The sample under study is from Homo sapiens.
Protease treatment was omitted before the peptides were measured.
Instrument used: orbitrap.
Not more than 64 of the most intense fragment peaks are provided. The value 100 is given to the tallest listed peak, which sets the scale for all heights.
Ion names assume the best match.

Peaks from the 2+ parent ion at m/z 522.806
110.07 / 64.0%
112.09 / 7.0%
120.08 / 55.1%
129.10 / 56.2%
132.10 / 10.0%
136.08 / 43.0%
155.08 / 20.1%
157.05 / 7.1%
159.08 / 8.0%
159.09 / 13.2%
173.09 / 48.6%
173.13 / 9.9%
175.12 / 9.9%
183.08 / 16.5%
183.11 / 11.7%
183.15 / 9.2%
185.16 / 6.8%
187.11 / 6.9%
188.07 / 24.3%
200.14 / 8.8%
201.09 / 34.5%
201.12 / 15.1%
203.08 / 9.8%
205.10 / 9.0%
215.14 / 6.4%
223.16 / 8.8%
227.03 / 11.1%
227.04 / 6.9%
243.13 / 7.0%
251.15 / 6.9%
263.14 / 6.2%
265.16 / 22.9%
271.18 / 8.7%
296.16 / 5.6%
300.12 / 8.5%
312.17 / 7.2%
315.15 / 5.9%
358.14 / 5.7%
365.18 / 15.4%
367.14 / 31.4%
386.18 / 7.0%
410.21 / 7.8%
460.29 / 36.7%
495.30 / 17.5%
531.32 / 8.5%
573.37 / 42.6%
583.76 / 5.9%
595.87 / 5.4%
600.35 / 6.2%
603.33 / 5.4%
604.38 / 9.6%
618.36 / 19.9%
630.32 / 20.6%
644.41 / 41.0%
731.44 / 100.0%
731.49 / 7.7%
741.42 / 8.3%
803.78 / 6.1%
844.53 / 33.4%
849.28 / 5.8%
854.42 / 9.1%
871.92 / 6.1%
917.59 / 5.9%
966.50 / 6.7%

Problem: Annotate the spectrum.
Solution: 112.09 imm R-NH3 | 132.10 y_1 | 173.09 a_2 | 183.08 b_2-H2O | 201.09 b_2 | 271.18 y_2-NH3 | 296.16 b_3-H2O | 460.29 y_4 | 573.37 y_5 | 644.41 y_6 | 731.44 y_7 | 844.53 y_8

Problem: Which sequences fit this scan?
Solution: EALSALTARL - 99%

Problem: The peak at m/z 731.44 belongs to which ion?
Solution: m/z 731.44 represents y_7, namely the last 7 residues (SALTARL), charge 1+.

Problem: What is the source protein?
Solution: Dolichyl-diphosphooligosaccharide--protein glycosyltransferase subunit 2 (RPN2, P04844), residues 143 to 152.

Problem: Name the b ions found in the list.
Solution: b2.